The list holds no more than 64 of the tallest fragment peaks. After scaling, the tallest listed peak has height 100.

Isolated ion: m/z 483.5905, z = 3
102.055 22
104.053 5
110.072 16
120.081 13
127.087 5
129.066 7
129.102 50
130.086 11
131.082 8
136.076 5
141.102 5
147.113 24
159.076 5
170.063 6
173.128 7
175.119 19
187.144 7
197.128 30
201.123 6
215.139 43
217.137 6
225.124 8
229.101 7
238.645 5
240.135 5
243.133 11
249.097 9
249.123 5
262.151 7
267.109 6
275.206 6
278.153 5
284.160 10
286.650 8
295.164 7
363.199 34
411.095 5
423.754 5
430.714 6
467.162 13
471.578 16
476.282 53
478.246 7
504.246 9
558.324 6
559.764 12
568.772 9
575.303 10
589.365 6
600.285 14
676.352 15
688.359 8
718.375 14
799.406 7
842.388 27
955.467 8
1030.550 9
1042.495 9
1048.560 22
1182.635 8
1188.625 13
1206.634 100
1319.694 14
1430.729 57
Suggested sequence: EIGTSDKEILTSR
How sure: 99%
Other possibilities: -
PTMs: none | Calculated monoisotopic mass: 1447.7518 Da | Precursor mass error: -1.5 ppm | Explained intensity: 45% | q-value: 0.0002 | Source protein: Polyribonucleotide nucleotidyltransferase 1, mitochondrial (PNPT1, Q8TCS8) | Residues: 120-132 | Precursor neutral mass: 1447.750 Da | Order taken from the database: E1-I2, S5-D6, K7-E8
Peaks accounted for:
mz,ion
175.119,y(1)
262.151,y(2)
363.199,y(3)
476.282,y(4)
238.645,y(4)^2
589.365,y(5)
423.754,y(7)^2
1048.560,y(9)
575.303,y(10)^2
1206.634,y(11)
243.133,b(2)
1030.550,y(9)-H2O
1188.625,y(11)-H2O
225.124,b(2)-H2O
842.388,b(8)-H2O
955.467,b(9)-H2O
102.055,a(1)
215.139,a(2)
131.082,int GT-CO
159.076,int GT

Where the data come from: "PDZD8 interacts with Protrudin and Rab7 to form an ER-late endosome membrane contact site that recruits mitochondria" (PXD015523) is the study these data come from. Organism: Homo sapiens. Sample conditions: strain: HCT116; material: cells; treatment: DSP crosslinking; extract: immunoprecipitation, on-bead tryptic digest. Enzyme used for proteolysis: trypsin. These spectra were measured on Q Exactive Plus. Multiply charged fragments may be listed at their singly charged m/z, since the data were charge-deconvoluted.